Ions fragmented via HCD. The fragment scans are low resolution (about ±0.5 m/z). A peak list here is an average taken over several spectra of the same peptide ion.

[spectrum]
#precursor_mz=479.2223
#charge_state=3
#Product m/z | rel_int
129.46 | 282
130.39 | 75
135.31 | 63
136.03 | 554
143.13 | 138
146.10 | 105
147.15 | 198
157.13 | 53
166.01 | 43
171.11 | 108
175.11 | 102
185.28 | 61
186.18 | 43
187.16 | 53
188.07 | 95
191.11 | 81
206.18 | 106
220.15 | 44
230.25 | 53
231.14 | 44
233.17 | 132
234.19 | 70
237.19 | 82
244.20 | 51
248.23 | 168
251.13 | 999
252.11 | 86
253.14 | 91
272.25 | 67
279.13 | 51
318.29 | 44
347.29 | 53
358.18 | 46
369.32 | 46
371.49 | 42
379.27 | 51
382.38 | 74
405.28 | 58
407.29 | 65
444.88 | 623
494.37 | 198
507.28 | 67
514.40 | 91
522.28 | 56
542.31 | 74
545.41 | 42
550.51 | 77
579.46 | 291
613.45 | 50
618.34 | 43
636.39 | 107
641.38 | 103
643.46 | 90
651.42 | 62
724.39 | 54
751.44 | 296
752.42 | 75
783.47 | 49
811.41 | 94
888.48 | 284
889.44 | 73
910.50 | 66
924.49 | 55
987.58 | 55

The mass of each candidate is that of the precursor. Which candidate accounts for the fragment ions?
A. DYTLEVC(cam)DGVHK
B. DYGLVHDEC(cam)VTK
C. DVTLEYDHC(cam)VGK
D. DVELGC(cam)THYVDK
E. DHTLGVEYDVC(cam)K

Best fit: B

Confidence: confident
Peak annotations: 251.13 = a(2); 444.88 = y(7)++; 136.03 = Imm-Y; 751.44 = y(6); 579.46 = y(10)++; 888.48 = y(7); 147.15 = y(1); 494.37 = y(8)++; 248.23 = y(2); 636.39 = y(5); 752.42 = y(6) 13C; 889.44 = y(7) 13C; 507.28 = y(4); 987.58 = y(8); 347.29 = y(3); 230.25 = y(2)-H2O; 279.13 = b(2); 618.34 = y(5)-H2O; 545.41 = b(9)++